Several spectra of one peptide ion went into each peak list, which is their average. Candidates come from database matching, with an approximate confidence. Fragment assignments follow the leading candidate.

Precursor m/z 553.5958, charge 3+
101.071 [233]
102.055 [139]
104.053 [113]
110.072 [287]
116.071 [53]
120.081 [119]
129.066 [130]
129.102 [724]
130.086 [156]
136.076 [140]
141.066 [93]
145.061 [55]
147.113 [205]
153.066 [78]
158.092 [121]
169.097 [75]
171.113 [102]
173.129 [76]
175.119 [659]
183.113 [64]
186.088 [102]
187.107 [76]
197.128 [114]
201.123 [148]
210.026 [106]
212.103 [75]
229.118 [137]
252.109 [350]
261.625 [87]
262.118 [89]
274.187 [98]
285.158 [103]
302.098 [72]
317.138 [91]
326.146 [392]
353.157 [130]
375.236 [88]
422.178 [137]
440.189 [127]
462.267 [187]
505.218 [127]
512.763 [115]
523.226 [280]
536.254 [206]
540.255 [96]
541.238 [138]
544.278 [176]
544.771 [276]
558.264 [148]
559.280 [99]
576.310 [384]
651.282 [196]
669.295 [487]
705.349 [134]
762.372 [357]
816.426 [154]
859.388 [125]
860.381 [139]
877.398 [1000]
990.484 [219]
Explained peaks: immonium Q at 101.071 | immonium E at 102.055 | immonium H at 110.072 | y1-NH3 at 158.092 | TV-CO internal at 173.129 | y1 at 175.119 | TV-H2O internal at 183.113 | TV internal at 201.123 | LN[Deamidated] internal at 229.118 | b2 at 252.109 | b5-H2O^2+ at 262.118 | y2 at 274.187 | N[Deamidated]GE internal at 302.098 | b6-H2O^2+ at 326.146 | b3 at 353.157 | y3 at 375.236 | b4-H2O at 422.178 | b4 at 440.189 | y4 at 462.267 | b5-H2O at 523.226 | b5 at 541.238 | y5-NH3 at 559.280 | y5 at 576.310 | b6-H2O at 651.282 | b6 at 669.295 | y6 at 705.349 | y7 at 762.372 | y8-H2O at 859.388 | y8-NH3 at 860.381 | y8 at 877.398 | y9 at 990.484
Proposed peptide: HNTSTQLN[Deamidated]GENSTVR
Estimated confidence: almost certain
Formula: C65H107N23O28 | Cleavages seen: 13 of 14

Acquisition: The sample under study is from Escherichia coli. Tandem mass spectra were obtained by HCD.